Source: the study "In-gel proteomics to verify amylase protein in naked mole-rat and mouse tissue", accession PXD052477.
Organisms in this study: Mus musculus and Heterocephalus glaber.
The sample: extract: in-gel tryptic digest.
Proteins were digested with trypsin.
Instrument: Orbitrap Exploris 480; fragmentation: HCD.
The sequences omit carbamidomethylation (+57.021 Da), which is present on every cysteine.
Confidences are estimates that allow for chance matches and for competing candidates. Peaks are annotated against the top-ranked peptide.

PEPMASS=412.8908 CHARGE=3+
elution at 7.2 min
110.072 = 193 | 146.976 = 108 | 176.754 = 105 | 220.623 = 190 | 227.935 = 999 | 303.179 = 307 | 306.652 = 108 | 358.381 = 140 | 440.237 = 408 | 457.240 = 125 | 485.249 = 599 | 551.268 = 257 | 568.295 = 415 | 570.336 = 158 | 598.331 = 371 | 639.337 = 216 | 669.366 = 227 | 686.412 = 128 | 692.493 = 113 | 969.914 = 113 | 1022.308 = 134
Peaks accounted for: 485.249: b4+, 568.295: y4+, 440.237: y3+, 598.331: b5+, 303.179: y2+, 551.268: y4-NH3+, 669.366: b6+, 639.337: y5+, 110.072: imm H, 220.623: y3++, 570.336: a5+
ID: AREQLAQHQR
Confidence: 0.99
Modified residues: none | Calculated monoisotopic mass: 1235.6483 Da | Intensity explained: 62% | Cleavages seen: 5 of 9 | Measured neutral mass: 1235.651 Da | Residues whose order the peaks leave open: A1-Q4, Q9-R10